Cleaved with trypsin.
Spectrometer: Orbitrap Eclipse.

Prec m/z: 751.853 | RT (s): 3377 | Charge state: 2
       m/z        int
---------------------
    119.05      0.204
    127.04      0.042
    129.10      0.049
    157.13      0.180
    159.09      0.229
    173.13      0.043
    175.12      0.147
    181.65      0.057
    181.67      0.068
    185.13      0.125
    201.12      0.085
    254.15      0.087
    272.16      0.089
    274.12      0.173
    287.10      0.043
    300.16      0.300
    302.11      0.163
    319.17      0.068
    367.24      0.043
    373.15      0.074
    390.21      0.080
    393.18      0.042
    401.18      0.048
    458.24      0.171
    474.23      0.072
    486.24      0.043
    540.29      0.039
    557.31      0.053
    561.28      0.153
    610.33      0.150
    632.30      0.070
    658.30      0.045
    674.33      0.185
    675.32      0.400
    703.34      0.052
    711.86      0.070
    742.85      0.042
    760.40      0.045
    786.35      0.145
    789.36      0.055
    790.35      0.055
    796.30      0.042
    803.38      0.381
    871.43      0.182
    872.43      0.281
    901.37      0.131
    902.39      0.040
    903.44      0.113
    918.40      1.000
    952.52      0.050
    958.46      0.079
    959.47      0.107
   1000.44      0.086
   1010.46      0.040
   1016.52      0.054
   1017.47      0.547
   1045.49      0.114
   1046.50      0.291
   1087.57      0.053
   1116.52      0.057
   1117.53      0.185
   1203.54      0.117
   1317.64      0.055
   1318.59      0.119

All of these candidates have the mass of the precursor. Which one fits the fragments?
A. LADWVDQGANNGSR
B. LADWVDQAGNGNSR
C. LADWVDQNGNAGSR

The answer is C.

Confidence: 0.99
Peak labels:
  175.12 y1
  319.17 y3
  390.21 y4
  561.28 y6
  675.32 y7
  803.38 y8
  918.40 y9
  1017.47 y10
  1203.54 y11
  1318.59 y12
  185.13 b2
  300.16 b3
  486.24 b4
  658.30 y7-17
  786.35 y8-17
  393.18 y8-18(2+)
  901.37 y9-17
  1000.44 y10-17
  157.13 a2
  272.16 a3
  458.24 a4
  742.85 p-18(2+)
  274.12 internal DW-28
  302.11 internal DW
  373.15 internal ADW
  401.18 internal DWV
  159.09 imm(W)
Probable co-eluting peptide: AISLASSPAAGTPSDR [z=2] - y4 474.23, y6 632.30, y7 703.34, y9 871.43, y10 958.46, y11 1045.49